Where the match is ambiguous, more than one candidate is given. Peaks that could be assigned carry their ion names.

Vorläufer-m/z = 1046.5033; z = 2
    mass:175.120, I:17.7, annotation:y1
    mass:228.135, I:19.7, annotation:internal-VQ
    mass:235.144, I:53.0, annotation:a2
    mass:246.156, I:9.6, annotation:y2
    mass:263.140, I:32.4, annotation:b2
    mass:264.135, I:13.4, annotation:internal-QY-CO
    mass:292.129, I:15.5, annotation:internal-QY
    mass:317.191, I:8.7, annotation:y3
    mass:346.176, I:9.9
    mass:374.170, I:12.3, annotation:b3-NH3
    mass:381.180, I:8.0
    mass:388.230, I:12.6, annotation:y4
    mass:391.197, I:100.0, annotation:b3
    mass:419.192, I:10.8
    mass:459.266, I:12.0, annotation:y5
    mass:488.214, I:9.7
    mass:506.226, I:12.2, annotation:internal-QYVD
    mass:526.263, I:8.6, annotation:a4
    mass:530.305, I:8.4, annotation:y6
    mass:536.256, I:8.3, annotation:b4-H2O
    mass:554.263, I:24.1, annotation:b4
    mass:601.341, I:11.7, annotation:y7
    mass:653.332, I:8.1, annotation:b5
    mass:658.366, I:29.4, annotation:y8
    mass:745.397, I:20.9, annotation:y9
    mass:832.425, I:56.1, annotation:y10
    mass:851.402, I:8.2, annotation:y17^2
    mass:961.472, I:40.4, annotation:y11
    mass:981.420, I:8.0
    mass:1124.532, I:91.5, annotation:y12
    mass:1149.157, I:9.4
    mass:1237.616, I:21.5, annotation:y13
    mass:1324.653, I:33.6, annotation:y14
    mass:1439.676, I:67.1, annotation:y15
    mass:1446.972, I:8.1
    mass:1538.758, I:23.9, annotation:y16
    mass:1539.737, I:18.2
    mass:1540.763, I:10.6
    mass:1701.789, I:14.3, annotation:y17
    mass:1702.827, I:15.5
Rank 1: YVQYVDSLYESSGAAAAAAR, confident, 99%
Modifications: none; Molecular formula: C92H138N24O32; Precursor mass error: +0.5 ppm; Share of listed intensity explained: 88%; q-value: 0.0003; Measured neutral mass: 2090.992 Da; Residues the ladder does not order: Y1-V2

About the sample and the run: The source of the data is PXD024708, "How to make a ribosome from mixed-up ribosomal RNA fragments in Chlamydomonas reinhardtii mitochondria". The sample was prepared from Chlamydomonas reinhardtii. Proteins were subjected to digestion with trypsin. Source instrument: Q Exactive.